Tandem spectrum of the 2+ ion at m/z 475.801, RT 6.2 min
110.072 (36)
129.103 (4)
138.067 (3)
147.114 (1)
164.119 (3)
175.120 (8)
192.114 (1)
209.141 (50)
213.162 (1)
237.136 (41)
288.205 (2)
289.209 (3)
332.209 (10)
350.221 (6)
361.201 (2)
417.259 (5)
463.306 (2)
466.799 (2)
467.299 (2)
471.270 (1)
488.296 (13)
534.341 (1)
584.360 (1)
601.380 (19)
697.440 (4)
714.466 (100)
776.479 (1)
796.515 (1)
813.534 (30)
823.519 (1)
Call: HVLLAGGKR
Certainty: 99%
PTMs: none
Calculated mass: 949.5821 Da
Matched intensity: 94%
Bond coverage: 6 of 8
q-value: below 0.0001
Protein: Octaprenyl-diphosphate synthase (C3Y92_04065, A0A4P6HYN6)
Residues: 36-44
Neutral mass: 949.587 Da
Order not shown by the fragments: G6-K8
Annotation: 110.072 (immonium H), 175.120 (y(1)), 209.141 (a(2)), 213.162 (internal-VL), 237.136 (b(2)), 332.209 (b(3)-18), 350.221 (b(3)), 417.259 (y(4)), 463.306 (b(4)), 466.799 (p-18^2), 467.299 (p-18^2+i), 471.270 (y(5)-17), 488.296 (y(5)), 534.341 (b(5)), 584.360 (y(6)-17), 601.380 (y(6)), 697.440 (y(7)-17), 714.466 (y(7)), 776.479 (b(8)), 796.515 (y(8)-17), 813.534 (y(8))

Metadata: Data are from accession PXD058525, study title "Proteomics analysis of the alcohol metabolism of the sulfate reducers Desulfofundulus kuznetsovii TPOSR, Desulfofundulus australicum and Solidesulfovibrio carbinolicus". Experimental condition: material: cells; genotype: wild type; treatment: electron donor: ethanol; dose: 20 mM; medium: sulfate basal medium with cobalt and vitamin B12; time: mid-exponential phase. The digestion used trypsin. The measurements used Orbitrap Exploris 480 as the mass spectrometer and HCD for fragmentation.